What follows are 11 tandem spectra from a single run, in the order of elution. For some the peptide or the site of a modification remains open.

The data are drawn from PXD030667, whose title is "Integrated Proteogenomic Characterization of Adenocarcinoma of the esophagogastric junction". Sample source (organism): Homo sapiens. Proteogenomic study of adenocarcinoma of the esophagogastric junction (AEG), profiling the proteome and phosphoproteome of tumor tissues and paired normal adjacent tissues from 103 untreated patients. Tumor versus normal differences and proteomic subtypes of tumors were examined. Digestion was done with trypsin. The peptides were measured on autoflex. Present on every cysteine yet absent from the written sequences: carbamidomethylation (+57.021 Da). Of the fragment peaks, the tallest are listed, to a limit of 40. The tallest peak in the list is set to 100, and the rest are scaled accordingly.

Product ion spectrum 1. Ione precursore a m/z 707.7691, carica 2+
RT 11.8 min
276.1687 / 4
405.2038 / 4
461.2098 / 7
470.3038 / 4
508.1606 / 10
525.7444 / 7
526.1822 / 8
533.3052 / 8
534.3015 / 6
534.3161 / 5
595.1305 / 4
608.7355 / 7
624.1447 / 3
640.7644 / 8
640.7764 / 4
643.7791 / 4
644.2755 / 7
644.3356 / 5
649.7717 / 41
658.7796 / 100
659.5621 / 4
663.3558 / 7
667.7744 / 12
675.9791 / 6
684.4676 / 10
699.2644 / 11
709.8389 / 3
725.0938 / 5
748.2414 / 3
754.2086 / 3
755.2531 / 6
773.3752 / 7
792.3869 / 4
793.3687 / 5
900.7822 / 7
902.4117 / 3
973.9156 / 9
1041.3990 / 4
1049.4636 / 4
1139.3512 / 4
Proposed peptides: {"[-17.0265]-QSS[+79.9663]EEEEKETR": "85%", "[-17.0265]-QS[+79.9663]SEEEEKETR": "10%"}
These differ only in where the modification sits.
Modified residues: cyclisation to pyroglutamate on the N-terminus and phosphorylation on S3
Calculated monoisotopic mass: 1413.5297 Da
Share of listed intensity explained: 48%
Source protein: Zinc transporter SLC39A7 (SLC39A7, Q92504)
Protein positions: 274-284
Residues whose order the peaks leave open: Q1-S2, T10-R11
Peak labels (best match):
y2: 276.1687
y3: 405.2038
y4: 533.3052
y8: 1049.4636
y9 2+: 608.7355
b5: 624.1447
b9: 1139.3512
y5-H2O: 644.3356
y6-H2O: 773.3752
y7-H2O: 902.4117
b5-H3PO4: 526.1822
b9-H3PO4: 1041.3990
precursor-H3PO4 2+: 658.7796
precursor-NH3 2+: 699.2644

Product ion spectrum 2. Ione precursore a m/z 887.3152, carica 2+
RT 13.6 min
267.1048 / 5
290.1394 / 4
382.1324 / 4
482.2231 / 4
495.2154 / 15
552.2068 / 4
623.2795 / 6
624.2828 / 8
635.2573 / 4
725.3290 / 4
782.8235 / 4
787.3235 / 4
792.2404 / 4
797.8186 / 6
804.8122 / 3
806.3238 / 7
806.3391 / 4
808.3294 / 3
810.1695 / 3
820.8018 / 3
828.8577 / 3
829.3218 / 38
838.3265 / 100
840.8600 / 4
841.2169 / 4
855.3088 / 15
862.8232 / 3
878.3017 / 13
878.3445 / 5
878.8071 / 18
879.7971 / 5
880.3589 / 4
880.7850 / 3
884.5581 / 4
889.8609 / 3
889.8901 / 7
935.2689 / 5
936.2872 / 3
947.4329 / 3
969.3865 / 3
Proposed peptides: {"HEDLQT[+79.9663]DESSM[+15.9949]DDR": "70%", "HEDLQTDESS[+79.9663]M[+15.9949]DDR": "10%", "HEDLQTDES[+79.9663]SM[+15.9949]DDR": "5%"}
These differ only in where the modification sits.
Source protein: Ran-binding protein 10 (RANBP10, Q6VN20)
Protein positions: 481-494
Peak labels (best match):
y2: 290.1394
y4: 552.2068
y7: 855.3088
b2: 267.1048
b3: 382.1324
b4: 495.2154
b5: 623.2795
precursor-H3PO4 2+: 838.3265
precursor-H2O 2+: 878.3017
precursor-NH3 2+: 878.8071

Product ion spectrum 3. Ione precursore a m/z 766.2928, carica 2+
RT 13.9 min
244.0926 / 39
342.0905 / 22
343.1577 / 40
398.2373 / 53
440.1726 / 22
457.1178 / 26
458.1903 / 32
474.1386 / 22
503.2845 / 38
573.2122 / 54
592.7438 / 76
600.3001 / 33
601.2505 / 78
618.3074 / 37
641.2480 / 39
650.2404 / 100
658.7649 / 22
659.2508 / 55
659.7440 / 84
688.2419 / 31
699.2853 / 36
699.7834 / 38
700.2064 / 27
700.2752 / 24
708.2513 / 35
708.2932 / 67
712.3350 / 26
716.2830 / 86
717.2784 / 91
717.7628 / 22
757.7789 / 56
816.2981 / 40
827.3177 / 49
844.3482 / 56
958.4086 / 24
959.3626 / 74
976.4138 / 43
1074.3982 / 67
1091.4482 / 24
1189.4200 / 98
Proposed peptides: {"VDQDDDQDSSS[+79.9663]LK": "60%", "VDQDDDQDSS[+79.9663]SLK": "25%", "VDQDDDQDS[+79.9663]SSLK": "10%"}
These differ only in where the modification sits.
Source protein: RING finger protein 214 (RNF214, Q8ND24)
Protein positions: 186-198
Peak labels (best match):
y5: 601.2505
y6: 716.2830
y7: 844.3482
y8: 959.3626
y9: 1074.3982
y10: 1189.4200
y11 2+: 659.2508
b3: 343.1577
b4: 458.1903
b5: 573.2122
b6: 688.2419
b7: 816.2981
y5-H3PO4: 503.2845
y6-H3PO4: 618.3074
y7-NH3: 827.3177
y9-H3PO4: 976.4138
y10-H3PO4: 1091.4482
y11-H2O 2+: 650.2404
y12-NH3 2+: 708.2513
b4-H2O: 440.1726
precursor-NH3 2+: 757.7789
internal DQ: 244.0926

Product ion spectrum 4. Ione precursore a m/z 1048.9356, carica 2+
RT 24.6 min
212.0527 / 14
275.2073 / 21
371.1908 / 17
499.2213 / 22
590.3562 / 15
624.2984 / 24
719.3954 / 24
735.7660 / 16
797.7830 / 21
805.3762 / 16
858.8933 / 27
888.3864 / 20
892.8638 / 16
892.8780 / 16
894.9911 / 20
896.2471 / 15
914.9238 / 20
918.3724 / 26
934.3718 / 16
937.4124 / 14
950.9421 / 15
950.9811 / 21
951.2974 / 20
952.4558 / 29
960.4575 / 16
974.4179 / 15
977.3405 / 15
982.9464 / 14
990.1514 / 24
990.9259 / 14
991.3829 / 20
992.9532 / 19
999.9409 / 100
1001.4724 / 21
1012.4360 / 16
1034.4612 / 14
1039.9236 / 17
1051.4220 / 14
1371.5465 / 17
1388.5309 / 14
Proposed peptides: {"TIAS[+79.9663]DS[+79.9663]EEEAGKELSDKK": "25%", "TIAS[+79.9663]DSEEEAGKELS[+79.9663]DKK": "10%", "T[+79.9663]IASDS[+79.9663]EEEAGKELSDKK": "5%", "T[+79.9663]IAS[+79.9663]DSEEEAGKELSDKK": "5%", "none of these": "55%"}
These differ only in where the modification sits.
Peak labels (best match):
y2: 275.2073
y5: 590.3562
y6: 719.3954
y16-H3PO4 2+: 892.8780
precursor-H3PO4 2+: 999.9409
precursor-H2O 2+: 1039.9236

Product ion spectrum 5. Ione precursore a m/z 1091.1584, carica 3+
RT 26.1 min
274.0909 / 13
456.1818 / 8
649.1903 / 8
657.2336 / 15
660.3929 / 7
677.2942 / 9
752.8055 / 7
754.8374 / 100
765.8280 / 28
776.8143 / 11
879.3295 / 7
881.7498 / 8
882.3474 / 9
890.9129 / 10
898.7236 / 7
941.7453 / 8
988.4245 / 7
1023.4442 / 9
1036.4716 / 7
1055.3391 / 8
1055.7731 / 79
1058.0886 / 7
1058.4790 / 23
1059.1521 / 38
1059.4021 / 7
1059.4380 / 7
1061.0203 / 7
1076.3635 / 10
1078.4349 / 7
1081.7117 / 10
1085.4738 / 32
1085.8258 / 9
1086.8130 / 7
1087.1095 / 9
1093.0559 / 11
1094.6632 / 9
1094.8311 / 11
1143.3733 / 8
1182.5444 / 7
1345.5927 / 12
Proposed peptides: {"SGSSHAPQDVSLSYPQHHVGNSSPTSTS[+79.9663]PSR": "15%", "SGSSHAPQDVSLSYPQHHVGNSS[+79.9663]PTSTSPSR": "15%", "SGSSHAPQDVSLSYPQHHVGNSSPTSTSPS[+79.9663]R": "5%", "none of these": "65%"}
These differ only in where the modification sits.
Peak labels (best match):
b5: 456.1818
b20 2+: 1036.4716
y20-H3PO4 2+: 1061.0203
precursor-H3PO4 3+: 1058.4790
precursor-NH3 3+: 1085.4738

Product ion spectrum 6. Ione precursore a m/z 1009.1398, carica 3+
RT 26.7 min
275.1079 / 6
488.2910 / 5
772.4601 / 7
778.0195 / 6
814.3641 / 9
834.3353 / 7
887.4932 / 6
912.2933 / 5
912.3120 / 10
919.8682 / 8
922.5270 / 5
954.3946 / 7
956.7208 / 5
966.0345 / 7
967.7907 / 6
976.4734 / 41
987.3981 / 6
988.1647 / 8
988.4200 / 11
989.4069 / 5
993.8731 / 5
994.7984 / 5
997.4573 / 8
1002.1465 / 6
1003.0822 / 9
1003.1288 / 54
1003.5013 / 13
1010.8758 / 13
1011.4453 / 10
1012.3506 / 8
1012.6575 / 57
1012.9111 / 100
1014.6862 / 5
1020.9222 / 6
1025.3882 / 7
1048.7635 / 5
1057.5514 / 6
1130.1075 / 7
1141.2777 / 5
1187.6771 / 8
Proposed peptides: {"ES[+79.9663]RQESDPEDDDVKKPALQSSVVATSK": "30%", "ESRQES[+79.9663]DPEDDDVKKPALQSSVVATSK": "30%", "none of these": "40%"}
These differ only in where the modification sits.
Peak labels (best match):
y12: 1187.6771
y20 2+: 1057.5514
b7: 912.3120
b15 2+: 919.8682
precursor-H3PO4 3+: 976.4734
precursor-H2O 3+: 1003.1288

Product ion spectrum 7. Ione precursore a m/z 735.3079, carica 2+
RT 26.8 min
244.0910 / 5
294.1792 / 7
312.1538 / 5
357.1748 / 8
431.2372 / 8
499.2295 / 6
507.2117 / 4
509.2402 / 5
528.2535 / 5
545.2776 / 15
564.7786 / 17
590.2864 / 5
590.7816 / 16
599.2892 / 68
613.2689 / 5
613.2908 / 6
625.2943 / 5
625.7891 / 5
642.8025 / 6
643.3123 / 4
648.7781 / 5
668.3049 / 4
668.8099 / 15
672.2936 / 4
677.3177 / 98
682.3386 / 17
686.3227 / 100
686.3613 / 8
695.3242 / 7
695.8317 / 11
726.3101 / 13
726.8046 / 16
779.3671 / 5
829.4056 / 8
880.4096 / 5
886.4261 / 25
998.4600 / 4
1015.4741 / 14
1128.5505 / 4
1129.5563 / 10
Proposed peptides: {"SSS[+79.9663]LEGFHNHFK": "95%"}
Modified residues: phosphorylation on S3
Calculated monoisotopic mass: 1468.6136 Da
Share of listed intensity explained: 57%
Source protein: GRB2-associated-binding protein 1 (GAB1, Q13480)
Protein positions: 417-428
Residues whose order the peaks leave open: S1-S3, F11-K12
Peak labels:
y2: 294.1792
y3: 431.2372
y4: 545.2776
y5: 682.3386
y6: 829.4056
y7: 886.4261
y8: 1015.4741
y9: 1128.5505
y9 2+: 564.7786
y4-NH3: 528.2535
y8-H2O 2+: 499.2295
y10-H3PO4 2+: 599.2892
y11-H3PO4 2+: 642.8025
b3-H3PO4: 244.0910
b4-H3PO4: 357.1748
b11-H3PO4 2+: 613.2689
precursor-H3PO4 2+: 686.3227
precursor-H2O 2+: 726.3101

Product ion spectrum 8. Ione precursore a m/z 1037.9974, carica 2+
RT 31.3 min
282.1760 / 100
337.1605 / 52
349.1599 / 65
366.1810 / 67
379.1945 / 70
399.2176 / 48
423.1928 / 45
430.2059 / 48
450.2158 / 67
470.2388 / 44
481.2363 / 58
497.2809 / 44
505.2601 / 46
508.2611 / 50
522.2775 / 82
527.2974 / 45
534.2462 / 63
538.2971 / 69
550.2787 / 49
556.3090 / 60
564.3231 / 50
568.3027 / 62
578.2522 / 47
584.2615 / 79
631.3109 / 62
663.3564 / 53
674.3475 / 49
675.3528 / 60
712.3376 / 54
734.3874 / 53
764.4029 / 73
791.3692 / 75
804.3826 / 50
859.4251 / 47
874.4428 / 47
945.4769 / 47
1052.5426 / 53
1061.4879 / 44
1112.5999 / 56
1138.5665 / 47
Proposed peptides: {"QAAASATQTIAAAQHAAS[+79.9663]TPK": "25%", "QAAASATQTIAAAQHAAST[+79.9663]PK": "15%", "QAAASATQT[+79.9663]IAAAQHAASTPK": "10%", "none of these": "50%"}
These differ only in where the modification sits.
Peak labels (best match):
y10: 1061.4879
y6-H3PO4: 556.3090
b7-NH3: 584.2615
b8-NH3: 712.3376
b13-H2O: 1138.5665

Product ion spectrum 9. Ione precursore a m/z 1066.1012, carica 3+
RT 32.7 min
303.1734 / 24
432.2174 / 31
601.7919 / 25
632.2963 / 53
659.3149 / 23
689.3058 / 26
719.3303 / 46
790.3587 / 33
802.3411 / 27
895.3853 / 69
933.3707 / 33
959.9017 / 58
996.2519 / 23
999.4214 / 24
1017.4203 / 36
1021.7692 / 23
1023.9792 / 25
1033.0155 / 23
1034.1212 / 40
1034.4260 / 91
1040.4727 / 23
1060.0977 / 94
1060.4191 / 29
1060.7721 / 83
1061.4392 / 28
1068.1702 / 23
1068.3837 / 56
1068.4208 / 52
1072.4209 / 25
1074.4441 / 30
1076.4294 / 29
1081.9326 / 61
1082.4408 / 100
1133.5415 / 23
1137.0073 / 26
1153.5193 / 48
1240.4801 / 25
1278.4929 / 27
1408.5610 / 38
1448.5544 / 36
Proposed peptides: {"RPGAS[+79.9663]PTGETPTIEEGEEDEDEASEAEGAR": "70%", "RPGASPTGET[+79.9663]PTIEEGEEDEDEASEAEGAR": "10%", "RPGASPT[+79.9663]GETPTIEEGEEDEDEASEAEGAR": "10%"}
These differ only in where the modification sits.
Source protein: Anion exchange protein 2 (SLC4A2, P04920)
Protein positions: 109-138
Peak labels (best match):
y3: 303.1734
y4: 432.2174
y6: 632.2963
y7: 719.3303
y8: 790.3587
y12: 1278.4929
b9: 933.3707
b10: 1034.4260
b15 2+: 802.3411
b17 2+: 895.3853
b18 2+: 959.9017
b19 2+: 1017.4203
b20 2+: 1081.9326
precursor-H2O 3+: 1060.0977
precursor-NH3 3+: 1060.4191
b20 2+ isotope: 1082.4408

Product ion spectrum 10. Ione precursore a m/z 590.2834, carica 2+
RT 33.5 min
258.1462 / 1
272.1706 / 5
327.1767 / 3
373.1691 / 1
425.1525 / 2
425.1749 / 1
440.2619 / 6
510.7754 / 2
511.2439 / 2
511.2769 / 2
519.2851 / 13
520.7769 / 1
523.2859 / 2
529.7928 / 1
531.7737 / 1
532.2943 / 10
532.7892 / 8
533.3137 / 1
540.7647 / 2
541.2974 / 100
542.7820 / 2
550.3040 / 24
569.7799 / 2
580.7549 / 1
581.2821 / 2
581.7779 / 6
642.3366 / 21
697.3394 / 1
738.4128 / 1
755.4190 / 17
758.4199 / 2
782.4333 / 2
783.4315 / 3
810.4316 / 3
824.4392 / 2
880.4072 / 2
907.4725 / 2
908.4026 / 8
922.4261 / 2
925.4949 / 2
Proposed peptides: {"RTS[+79.9663]LPCIPR": "95%"}
Modified residues: phosphorylation on S3
Calculated monoisotopic mass: 1178.5631 Da
Share of listed intensity explained: 68%
Source protein: cGMP-inhibited 3',5'-cyclic phosphodiesterase 3A (PDE3A, Q14432)
Protein positions: 310-318
Residues whose order the peaks leave open: R1-T2, P5-I7, P8-R9
Peak labels:
y2: 272.1706
y5: 642.3366
y6: 755.4190
y7: 922.4261
b3: 425.1525
b7: 908.4026
y7-H3PO4: 824.4392
y8-H3PO4: 925.4949
b3-H3PO4: 327.1767
b4-H3PO4: 440.2619
b6-H3PO4: 697.3394
b7-H3PO4: 810.4316
b8-H3PO4: 907.4725
a7: 880.4072
precursor-H3PO4 2+: 541.2974
precursor-H2O 2+: 581.2821
precursor-NH3 2+: 581.7779

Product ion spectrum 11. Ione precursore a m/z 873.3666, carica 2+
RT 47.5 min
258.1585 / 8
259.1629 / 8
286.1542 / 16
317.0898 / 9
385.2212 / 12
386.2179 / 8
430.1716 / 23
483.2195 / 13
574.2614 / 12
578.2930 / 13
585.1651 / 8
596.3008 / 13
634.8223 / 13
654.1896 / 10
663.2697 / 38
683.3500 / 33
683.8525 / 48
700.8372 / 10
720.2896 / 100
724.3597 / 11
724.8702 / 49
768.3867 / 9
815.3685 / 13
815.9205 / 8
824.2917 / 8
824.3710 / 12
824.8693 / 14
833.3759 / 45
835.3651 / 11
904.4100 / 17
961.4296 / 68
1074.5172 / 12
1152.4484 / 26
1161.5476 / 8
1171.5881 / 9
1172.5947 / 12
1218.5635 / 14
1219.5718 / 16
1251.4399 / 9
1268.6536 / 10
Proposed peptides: {"SCS[+79.9663]LGSLGALGPACCR": "90%", "S[+79.9663]CSLGSLGALGPACCR": "10%"}
These differ only in where the modification sits.
Modified residues: phosphorylation on S3
Calculated monoisotopic mass: 1744.7096 Da
Share of listed intensity explained: 55%
Source protein: RISC-loading complex subunit TARBP2 (TARBP2, Q15633)
Protein positions: 281-296
Residues whose order the peaks leave open: S1-L4, P12-R16
Peak labels (best match):
y5: 663.2697
y6: 720.2896
y7: 833.3759
y8: 904.4100
y9: 961.4296
y10: 1074.5172
y11: 1161.5476
y12: 1218.5635
b5: 585.1651
y14-H3PO4 2+: 700.8372
b3-H3PO4: 317.0898
b4-H3PO4: 430.1716
b6-H2O: 654.1896
b8-H2O: 824.2917
b9-H3PO4: 815.3685
precursor-H3PO4 2+: 824.3710
precursor-H3PO4 2+ isotope: 824.8693
y12 isotope: 1219.5718